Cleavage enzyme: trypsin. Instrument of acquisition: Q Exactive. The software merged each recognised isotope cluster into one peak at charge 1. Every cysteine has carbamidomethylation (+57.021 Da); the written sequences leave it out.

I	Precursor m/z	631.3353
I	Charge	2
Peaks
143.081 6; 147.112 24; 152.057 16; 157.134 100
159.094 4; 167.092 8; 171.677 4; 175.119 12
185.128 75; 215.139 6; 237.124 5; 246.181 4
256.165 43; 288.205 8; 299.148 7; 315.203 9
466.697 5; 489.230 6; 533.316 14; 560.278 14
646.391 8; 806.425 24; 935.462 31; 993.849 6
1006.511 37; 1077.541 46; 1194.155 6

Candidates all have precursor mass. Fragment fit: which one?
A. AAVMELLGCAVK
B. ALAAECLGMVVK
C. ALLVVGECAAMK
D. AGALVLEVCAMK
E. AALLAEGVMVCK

B, sequence ALAAECLGMVVK. b and y ions with a match: 3 for A, 10 for B, 3 for C, 1 for D and 4 for E.

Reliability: 99%
Fragment annotation:
143.081	internal AA
147.112	y1
157.134	a2
185.128	b2
246.181	y2
256.165	b3
533.316	y5
646.391	y6
806.425	y7
935.462	y8
1006.511	y9
1077.541	y10